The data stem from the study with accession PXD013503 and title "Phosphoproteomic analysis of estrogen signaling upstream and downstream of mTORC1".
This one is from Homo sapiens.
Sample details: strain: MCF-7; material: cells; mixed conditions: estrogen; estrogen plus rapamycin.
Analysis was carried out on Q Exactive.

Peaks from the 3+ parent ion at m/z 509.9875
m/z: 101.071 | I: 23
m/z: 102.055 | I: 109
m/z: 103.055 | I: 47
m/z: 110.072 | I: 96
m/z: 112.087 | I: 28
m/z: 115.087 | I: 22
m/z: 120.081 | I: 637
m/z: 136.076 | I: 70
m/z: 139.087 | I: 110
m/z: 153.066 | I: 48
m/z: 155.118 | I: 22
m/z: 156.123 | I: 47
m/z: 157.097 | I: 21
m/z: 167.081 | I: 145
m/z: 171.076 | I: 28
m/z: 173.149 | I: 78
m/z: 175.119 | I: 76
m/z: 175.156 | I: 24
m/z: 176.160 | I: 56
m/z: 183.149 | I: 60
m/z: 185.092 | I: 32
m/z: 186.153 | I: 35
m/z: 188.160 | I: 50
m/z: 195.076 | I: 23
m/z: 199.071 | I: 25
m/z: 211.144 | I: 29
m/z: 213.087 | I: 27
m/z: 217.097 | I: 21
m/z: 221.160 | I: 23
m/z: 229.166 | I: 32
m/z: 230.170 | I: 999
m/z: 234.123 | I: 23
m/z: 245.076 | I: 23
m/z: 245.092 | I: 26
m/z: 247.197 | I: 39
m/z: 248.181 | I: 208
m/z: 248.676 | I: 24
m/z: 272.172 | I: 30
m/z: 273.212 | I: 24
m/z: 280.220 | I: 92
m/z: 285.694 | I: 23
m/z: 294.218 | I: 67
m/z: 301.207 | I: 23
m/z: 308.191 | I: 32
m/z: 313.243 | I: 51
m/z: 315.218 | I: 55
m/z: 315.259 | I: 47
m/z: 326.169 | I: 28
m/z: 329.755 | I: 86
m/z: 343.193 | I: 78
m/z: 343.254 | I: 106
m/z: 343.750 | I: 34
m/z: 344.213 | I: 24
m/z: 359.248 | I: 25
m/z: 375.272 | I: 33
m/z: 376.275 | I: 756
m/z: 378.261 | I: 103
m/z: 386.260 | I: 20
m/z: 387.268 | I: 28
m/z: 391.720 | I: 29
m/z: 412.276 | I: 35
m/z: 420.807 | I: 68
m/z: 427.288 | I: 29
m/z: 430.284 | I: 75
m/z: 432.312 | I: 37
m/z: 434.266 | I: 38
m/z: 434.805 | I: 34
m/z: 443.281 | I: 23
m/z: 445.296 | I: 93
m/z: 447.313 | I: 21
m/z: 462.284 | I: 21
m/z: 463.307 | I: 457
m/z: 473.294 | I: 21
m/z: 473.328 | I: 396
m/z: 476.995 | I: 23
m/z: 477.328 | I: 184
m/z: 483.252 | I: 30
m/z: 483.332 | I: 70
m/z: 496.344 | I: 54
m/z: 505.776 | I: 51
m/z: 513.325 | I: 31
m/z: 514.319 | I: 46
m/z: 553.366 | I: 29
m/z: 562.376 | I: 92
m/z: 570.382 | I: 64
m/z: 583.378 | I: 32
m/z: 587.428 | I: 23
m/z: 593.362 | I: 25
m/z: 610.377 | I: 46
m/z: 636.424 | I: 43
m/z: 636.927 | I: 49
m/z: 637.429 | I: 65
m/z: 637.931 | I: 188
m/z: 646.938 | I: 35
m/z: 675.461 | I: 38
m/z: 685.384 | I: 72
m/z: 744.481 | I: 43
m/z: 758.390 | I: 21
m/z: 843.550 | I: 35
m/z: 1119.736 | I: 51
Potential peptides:
1. [TMT6plex]-K[TMT6plex]VS[Phospho]IVSK[TMT6plex] [secure, 99%]
PTMs: a TMT 6/10/11-plex tag on the N-terminus, a TMT 6/10/11-plex tag on K1, phosphorylation on S3 and a TMT 6/10/11-plex tag on K7 | Formula: C58[13C]12H126N12[15N]3O19P | Theoretical neutral mass: 1526.9406 Da | Mass error: +0.1 ppm | Share of listed intensity explained: 37% | Bond coverage: 6 of 6 | Protein: Rho GTPase-activating protein 35 (ARHGAP35, Q9NRY4) | Position in protein: 1148-1154 | Taxon: Homo sapiens | Residues the ladder does not order: none
Interpreted peaks: 230.170 [tag ion], 376.275 [y1], 463.307 [y2], 477.328 [precursor-H3PO4+++], 378.261 [b3-H3PO4++], 445.296 [y2-H2O], 562.376 [y3], 294.218 [b1++], 744.481 [y5-H3PO4], 675.461 [y4], 843.550 [y6-H3PO4], 434.805 [b4-H3PO4++], 343.750 [b2++], 359.248 [y1-NH3], 587.428 [b1]